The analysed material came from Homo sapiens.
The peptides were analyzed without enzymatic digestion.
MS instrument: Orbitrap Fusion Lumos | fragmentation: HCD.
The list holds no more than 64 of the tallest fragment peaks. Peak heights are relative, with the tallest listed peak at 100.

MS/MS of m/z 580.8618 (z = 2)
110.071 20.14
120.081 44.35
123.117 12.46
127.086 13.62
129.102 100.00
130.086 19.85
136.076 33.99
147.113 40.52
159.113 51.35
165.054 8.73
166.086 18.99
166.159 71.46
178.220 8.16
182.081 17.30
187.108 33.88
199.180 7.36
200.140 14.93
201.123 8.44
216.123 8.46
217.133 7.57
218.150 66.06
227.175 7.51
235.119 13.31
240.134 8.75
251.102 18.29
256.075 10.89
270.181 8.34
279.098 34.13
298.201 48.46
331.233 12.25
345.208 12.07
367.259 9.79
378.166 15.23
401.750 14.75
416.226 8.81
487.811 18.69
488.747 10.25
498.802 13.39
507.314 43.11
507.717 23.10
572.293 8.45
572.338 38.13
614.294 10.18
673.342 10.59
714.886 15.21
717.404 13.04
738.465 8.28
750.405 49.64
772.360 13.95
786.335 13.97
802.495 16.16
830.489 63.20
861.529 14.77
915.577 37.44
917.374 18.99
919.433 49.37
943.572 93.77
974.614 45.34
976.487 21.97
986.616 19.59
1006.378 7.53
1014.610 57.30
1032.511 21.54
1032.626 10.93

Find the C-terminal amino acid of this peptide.
Lysine, i.e. K.

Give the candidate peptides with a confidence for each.
SVINRFLIAK (0.99)

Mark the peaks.
* 147.113 = y1
* 218.150 = y2
* 331.233 = y3
* 861.529 = y7
* 974.614 = y8
* 487.811 = y8(2+)
* 187.108 = b2
* 717.404 = b6
* 830.489 = b7
* 943.572 = b8
* 1014.610 = b9
* 129.102 = y1-18
* 130.086 = y1-17
* 200.140 = y2-18
* 201.123 = y2-17
* 498.802 = b9-18(2+)
* 159.113 = a2
* 802.495 = a7
* 915.577 = a8
* 986.616 = a9
* 120.081 = imm(F)

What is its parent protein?
Coiled-coil and C2 domain-containing protein 2A (CC2D2A, Q9P2K1), residues 978 to 987.

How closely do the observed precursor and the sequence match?
Error in ppm: +1.1 (calculated m/z 580.8611).

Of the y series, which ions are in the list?
y1, y2, y3, y7 and y8.